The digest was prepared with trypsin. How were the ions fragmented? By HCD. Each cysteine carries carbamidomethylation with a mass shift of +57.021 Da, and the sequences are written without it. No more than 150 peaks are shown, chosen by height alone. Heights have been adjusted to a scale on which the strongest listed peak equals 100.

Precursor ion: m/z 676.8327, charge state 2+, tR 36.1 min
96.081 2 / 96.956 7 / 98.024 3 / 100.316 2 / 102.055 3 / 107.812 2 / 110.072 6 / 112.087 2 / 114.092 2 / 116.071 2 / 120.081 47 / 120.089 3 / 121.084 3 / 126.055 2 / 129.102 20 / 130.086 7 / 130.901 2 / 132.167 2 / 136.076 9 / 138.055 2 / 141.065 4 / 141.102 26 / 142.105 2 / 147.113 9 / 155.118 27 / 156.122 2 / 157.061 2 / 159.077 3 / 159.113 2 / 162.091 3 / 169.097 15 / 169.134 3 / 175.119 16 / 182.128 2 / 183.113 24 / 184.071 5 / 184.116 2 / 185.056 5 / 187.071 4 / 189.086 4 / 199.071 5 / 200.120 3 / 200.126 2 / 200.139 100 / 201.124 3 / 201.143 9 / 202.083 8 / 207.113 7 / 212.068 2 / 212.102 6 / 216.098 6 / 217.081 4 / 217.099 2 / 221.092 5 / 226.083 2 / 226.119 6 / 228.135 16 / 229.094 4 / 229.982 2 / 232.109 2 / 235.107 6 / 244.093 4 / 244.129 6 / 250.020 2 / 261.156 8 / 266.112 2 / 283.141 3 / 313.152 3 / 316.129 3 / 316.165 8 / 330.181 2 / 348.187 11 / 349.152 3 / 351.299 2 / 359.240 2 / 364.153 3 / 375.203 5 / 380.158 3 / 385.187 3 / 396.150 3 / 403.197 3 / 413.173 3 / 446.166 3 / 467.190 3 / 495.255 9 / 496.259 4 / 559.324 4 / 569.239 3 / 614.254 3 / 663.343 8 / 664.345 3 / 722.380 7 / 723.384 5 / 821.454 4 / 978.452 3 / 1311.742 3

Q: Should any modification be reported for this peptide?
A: Nope.

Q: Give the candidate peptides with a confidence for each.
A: NIFSNNPAFSNK
Assignment confidence: confident, 99%
Close rivals: none close

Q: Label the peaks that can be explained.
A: imm. F = 120.08; imm. F 13C = 121.08; y_1-H2O = 129.10; y_1-NH3 = 130.09; y_1 = 147.11; a_2 = 200.14; a_2 13C = 201.14; b_2 = 228.14; y_2-NH3 = 244.13; y_2 = 261.16; internal NPA = 283.14; internal PAF = 316.17; y_3-H2O = 330.18; y_3 = 348.19; internal FSN = 349.15; b_3 = 375.20; internal PAFS = 403.20; y_4 = 495.26; y_4 13C = 496.26; y_6 = 663.34; y_6 13C = 664.35; y_9 = 978.45

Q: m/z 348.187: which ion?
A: m/z 348.187 = y_3; the last 3 residues (SNK), charge 1+.

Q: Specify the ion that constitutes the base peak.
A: At m/z 200.139 the ion is a_2, which denotes the first 2 residues (NI), charge 1+, minus CO.